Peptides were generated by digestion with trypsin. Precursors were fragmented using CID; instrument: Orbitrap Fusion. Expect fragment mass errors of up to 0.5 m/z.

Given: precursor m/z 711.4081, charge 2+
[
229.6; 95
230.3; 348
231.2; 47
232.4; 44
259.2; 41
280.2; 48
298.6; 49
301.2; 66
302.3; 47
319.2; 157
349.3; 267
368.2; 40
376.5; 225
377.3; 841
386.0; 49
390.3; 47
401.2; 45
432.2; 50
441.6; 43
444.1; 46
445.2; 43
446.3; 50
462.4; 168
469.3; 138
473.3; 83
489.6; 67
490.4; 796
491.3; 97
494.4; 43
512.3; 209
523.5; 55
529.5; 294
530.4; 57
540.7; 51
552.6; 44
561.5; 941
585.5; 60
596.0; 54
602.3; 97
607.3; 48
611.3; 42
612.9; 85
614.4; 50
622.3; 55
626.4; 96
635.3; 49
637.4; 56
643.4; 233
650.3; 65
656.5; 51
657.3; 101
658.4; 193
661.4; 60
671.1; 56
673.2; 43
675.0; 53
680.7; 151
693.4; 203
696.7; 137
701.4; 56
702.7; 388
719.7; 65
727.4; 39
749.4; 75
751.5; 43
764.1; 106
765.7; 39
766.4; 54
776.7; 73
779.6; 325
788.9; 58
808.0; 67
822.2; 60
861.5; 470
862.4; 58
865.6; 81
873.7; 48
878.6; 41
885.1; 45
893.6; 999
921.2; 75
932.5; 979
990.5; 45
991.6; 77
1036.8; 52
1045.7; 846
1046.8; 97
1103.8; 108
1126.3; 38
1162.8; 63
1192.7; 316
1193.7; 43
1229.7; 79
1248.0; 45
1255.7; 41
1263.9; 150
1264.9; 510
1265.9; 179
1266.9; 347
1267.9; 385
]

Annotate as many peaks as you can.
301.2 y3-H2O | 319.2 y3 | 349.3 a1 | 377.3 b1 | 462.4 a2 | 490.4 b2 | 491.3 b2 isotope | 512.3 y5-NH3 | 529.5 y5 | 530.4 y5 isotope | 561.5 b3 | 626.4 y6-NH3 | 643.4 y6 | 702.7 parent-H2O++ | 751.5 a5 | 779.6 b5 | 861.5 y8 | 862.4 y8 isotope | 865.6 a6 | 893.6 b6 | 932.5 y9 | 1045.7 y10 | 1046.8 y10 isotope | 1103.8 b8 | 1229.7 b10-H2O

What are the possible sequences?
[+229.1629]-FLAFANPLSGR, very high, 99%

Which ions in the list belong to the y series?
y3, y5, y6, y8, y9 and y10.